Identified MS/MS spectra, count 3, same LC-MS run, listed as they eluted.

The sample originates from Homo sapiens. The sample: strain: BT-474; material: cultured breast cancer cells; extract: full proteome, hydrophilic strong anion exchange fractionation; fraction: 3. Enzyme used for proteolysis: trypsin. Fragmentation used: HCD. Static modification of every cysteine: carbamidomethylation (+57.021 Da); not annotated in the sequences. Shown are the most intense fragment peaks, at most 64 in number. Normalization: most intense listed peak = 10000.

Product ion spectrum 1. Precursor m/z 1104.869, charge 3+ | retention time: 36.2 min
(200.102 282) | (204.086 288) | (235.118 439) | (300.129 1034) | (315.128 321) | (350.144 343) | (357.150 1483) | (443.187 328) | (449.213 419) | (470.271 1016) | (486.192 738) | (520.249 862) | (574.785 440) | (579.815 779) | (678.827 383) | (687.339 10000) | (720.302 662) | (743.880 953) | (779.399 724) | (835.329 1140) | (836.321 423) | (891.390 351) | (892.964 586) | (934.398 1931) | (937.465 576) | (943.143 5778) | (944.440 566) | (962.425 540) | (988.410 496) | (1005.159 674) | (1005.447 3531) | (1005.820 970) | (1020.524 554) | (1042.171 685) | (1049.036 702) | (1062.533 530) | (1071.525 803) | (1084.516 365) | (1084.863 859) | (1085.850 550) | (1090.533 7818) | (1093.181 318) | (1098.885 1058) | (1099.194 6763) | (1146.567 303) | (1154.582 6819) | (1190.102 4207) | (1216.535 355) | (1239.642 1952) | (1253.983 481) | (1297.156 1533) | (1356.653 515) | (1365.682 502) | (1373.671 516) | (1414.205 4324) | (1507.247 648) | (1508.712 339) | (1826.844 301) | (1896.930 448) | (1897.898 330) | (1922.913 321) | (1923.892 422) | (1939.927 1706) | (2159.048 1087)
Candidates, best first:
  [Carbamyl]-GAQGEPHDVAPNGPSAGGLAIPQSSSSSSRPPTR, probability 0.90
Molecular formula: C136H218N46O51
Backbone bonds with an ion: 17 of 33
Protein match: Serine/threonine-protein kinase PAK 4 (PAK4, O96013)
Observed mass: 3311.585 Da
Matched peaks:
ion	m/z
internal AQ	200.102
internal PH	235.118
b3	300.129
internal QGE	315.128
internal PHD	350.144
b4	357.150
internal PHDV	449.213
y4	470.271
b5	486.192
internal PHDVA	520.249
y11^2	574.785
y13-17^2	678.827
y13^2	687.339
b7	720.302
y14^2	743.880
y15^2	779.399
b8	835.329
y18^2	892.964
b9	934.398
b10-17	988.410
y31^3	1005.159
b10	1005.447
y21^2	1020.524
y22^2	1049.036
y33^3	1071.525
precursor-17^3	1099.194
y24^2	1154.582
y25^2	1190.102
b12	1216.535
y26^2	1239.642
y27^2	1297.156
y13-17	1356.653
y28^2	1365.682
y13	1373.671
y29^2	1414.205
y31^2	1507.247
b20	1826.844
b21-17	1922.913
b21	1939.927

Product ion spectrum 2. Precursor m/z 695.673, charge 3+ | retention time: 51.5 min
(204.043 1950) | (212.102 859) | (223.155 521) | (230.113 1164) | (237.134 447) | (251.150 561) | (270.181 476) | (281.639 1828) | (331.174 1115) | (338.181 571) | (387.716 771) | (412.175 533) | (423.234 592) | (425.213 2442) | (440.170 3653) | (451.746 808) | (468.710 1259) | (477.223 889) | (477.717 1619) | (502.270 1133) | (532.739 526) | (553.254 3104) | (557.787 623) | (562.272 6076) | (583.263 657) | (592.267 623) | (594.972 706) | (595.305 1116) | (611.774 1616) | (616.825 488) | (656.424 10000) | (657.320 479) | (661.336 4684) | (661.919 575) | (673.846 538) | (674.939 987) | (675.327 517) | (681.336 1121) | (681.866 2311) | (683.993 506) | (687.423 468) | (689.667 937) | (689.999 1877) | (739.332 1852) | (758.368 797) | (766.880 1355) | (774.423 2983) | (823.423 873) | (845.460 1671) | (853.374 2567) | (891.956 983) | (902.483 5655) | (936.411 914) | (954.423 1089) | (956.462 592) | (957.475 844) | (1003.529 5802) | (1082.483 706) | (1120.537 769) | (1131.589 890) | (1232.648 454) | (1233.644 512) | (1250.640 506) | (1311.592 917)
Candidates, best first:
  [Carbamyl]-CVHIWNTQTGALVHSYR, probability 0.99
Molecular formula: C91H137N29O26S
Backbone bonds with an ion: 15 of 16
Protein match: F-box-like/WD repeat-containing protein TBL1XR1 (TBL1XR1, Q9BZK7)
Observed mass: 2083.997 Da
Matched peaks:
ion	m/z
b1	204.043
internal TQ-18	212.102
internal HI-28	223.155
internal TQ	230.113
internal VH	237.134
internal HI	251.150
y4^2	281.639
y5^2	331.174
y2	338.181
y6^2	387.716
a3	412.175
y7^2	423.234
y3	425.213
b3	440.170
y8^2	451.746
b7-18^2	468.710
b7^2	477.717
y9^2	502.270
b8-18^2	532.739
b4	553.254
y10-17^2	557.787
y4	562.272
b9-18^2	583.263
b9^2	592.267
y15^3	594.972
y15^3 M+1	595.305
b10-18^2	611.774
y11^2	616.825
y5	661.336
y12^2	673.846
precursor-18^3	689.667
precursor-17^3	689.999
b5	739.332
y13-17^2	758.368
y13^2	766.880
y6	774.423
y14^2	823.423
y7	845.460
b6	853.374
y15^2	891.956
y8	902.483
b7-18	936.411
b7	954.423
y9	1003.529
b8	1082.483
y10	1131.589
b11	1311.592

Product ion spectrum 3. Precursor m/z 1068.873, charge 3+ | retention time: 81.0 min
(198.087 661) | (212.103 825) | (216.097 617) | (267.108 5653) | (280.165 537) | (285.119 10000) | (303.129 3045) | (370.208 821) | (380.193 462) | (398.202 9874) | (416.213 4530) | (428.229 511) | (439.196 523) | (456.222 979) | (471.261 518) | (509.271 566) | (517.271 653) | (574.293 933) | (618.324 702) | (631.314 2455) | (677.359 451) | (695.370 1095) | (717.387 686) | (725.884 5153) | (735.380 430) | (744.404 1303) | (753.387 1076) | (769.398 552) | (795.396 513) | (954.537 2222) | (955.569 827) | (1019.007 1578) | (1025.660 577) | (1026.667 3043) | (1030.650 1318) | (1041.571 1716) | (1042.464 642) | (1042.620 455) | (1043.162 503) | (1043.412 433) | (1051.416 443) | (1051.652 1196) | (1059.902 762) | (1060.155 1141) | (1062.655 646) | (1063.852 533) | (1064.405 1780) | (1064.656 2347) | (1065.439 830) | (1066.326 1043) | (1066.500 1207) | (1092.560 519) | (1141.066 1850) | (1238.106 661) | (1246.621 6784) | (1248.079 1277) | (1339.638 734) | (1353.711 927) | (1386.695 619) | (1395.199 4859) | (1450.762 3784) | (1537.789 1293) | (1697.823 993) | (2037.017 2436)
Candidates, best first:
  [Carbamyl]-ATSLPSIPNPFPELCSPPSQSPILGGPSSAR, probability 0.99
Molecular formula: C140H222N38O46S
Backbone bonds with an ion: 16 of 30
Protein match: Growth factor receptor-bound protein 7 (GRB7, Q14451)
Observed mass: 3203.597 Da
Matched peaks:
ion	m/z
b2-18	198.087
internal PN	212.103
b2	216.097
b3-18	285.119
b3	303.129
b4-18	398.202
b4	416.213
internal PNPF	456.222
internal PSIPN	509.271
y5	517.271
y6	574.293
y7	631.314
y14^2	677.359
b7-18	695.370
y15^2	725.884
y8	744.404
y16^2	769.398
y10	954.537
y20^2	1019.007
y11	1041.571
y22^2	1141.066
y24-17^2	1238.106
y24^2	1246.621
y14	1353.711
y27-17^2	1386.695
y27^2	1395.199
y15	1450.762
y16	1537.789
y17	1697.823
y20	2037.017